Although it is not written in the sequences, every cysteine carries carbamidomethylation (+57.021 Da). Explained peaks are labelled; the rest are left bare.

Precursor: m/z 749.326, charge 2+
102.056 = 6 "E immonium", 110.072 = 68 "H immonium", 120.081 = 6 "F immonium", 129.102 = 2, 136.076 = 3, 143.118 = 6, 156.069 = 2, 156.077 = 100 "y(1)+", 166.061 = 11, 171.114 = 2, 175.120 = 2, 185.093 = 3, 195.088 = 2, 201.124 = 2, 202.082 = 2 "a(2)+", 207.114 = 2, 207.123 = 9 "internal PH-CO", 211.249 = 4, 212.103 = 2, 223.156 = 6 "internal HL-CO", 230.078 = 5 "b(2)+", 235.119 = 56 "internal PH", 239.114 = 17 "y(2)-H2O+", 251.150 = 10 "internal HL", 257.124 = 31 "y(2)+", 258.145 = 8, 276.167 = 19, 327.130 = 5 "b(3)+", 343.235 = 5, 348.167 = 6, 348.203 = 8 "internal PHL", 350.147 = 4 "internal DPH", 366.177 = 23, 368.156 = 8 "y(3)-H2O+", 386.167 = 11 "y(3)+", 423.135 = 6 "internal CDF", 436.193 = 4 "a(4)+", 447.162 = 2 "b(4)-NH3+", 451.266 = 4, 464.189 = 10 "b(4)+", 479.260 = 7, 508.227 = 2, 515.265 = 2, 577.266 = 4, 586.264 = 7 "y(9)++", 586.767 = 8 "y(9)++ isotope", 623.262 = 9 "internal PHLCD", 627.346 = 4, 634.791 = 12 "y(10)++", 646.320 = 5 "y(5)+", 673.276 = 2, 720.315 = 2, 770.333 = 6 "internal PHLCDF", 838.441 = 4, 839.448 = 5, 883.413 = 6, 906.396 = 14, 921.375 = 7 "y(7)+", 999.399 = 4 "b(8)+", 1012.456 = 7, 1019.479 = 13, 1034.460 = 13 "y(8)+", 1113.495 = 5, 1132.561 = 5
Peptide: NDPHLCDFIETH
ID confidence: very high
Mods: only the fixed ones; Chemical formula: C64H92N18O22S; Monoisotopic mass: 1496.6354 Da; Matched intensity: 70%; Backbone bonds with an ion: 9 of 11; Protein's organism: Homo sapiens; Measured neutral mass: 1496.637 Da; Specificity: one end was not made by the enzyme

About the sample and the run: The sample under study is from Homo sapiens. Recorded for this sample: material: brain microvessels; extract: tryptic peptides (FASP). For digestion, trypsin was used. Which instrument and fragmentation? Q Exactive HF and HCD.